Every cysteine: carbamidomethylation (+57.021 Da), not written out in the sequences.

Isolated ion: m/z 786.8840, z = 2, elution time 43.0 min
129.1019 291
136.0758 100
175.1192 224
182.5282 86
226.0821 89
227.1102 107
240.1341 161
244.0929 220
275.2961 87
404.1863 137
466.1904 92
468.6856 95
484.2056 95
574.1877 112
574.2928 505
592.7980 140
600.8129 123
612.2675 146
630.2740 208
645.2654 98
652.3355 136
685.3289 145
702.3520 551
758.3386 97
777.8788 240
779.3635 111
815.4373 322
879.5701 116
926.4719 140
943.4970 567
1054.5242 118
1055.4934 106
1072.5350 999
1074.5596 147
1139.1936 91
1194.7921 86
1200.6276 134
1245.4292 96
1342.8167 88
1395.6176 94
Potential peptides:
- (+27.99)-TNEKEQLQGLNDR, high, 90%
Modifications: formylation on the N-terminus; Calculated mass: 1571.7540 Da; Precursor error: -0.3 ppm; Matched intensity: 67%; Bonds covered: 9 of 12; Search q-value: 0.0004; From protein: Alpha-internexin (Ina, P46660)
Peak annotations: y9 (1072.5350); y8 (943.4970); y6 (702.3520); y5 (574.2928); y7 (815.4373); parent-H2O++ (777.8788); y1 (175.1192); b2 (244.0929); b5 (630.2740); b5-H2O (612.2675); y6-NH3 (685.3289); y8-NH3 (926.4719); y3 (404.1863); y10 (1200.6276); y10++ (600.8129); y9-H2O (1054.5242); b6 (758.3386); b4-NH3 (484.2056); b2-H2O (226.0821)

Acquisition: This sample is of Mus musculus origin. Recorded for this sample: strain: CD-1 IGS. Digestion protease: trypsin. Instrument = Orbitrap Fusion.